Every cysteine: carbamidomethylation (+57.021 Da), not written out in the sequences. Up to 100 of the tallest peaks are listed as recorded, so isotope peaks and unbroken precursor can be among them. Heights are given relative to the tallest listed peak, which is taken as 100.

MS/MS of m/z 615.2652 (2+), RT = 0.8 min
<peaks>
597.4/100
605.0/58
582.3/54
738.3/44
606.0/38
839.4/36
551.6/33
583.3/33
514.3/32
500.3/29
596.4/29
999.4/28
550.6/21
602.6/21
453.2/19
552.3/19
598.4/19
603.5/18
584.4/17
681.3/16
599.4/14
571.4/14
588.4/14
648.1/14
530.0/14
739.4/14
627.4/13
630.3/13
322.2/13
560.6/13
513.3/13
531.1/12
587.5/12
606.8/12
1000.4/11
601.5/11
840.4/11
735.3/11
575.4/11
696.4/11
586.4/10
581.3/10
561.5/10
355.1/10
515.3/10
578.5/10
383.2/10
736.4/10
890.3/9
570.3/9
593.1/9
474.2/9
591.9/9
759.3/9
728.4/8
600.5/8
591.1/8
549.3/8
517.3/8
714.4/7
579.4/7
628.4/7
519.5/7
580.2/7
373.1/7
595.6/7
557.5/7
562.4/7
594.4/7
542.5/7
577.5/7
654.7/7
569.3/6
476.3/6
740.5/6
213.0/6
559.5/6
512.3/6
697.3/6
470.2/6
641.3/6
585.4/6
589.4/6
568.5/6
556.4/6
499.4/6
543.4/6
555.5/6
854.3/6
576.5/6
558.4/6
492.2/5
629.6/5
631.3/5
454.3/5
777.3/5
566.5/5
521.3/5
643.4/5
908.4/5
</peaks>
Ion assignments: 322.2 -> y2 +FR, 453.2 -> y3 +M, 582.3 -> y4 +E, 681.3 -> y5 +V, 738.3 -> y6 +G, 839.4 -> y7 +T, 999.4 -> y8 +C, 500.3 -> y8 2+, 492.2 -> b4, 549.3 -> b5 +G, 777.3 -> b7 +VE, 908.4 -> b8 +M, 213.0 -> b2-H2O, 373.1 -> b3-H2O, 474.2 -> b4-H2O, 630.3 -> b6-H2O, 759.3 -> b7-H2O, 890.3 -> b8-H2O, 454.3 -> y3 M+1, 631.3 -> b6-H2O M+1, 739.4 -> y6 M+1, 840.4 -> y7 M+1, 1000.4 -> y8 M+1
Peptide: (ac)-STCTGVEMFR
How sure: 80%
Other candidates: -
Observed mass: 1228.516 Da

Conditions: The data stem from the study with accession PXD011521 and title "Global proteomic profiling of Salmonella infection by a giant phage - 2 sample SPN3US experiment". Protein digestion was performed with trypsin. Instrument of acquisition: LTQ Orbitrap Velos. Fragment m/z values are accurate only to about 0.5.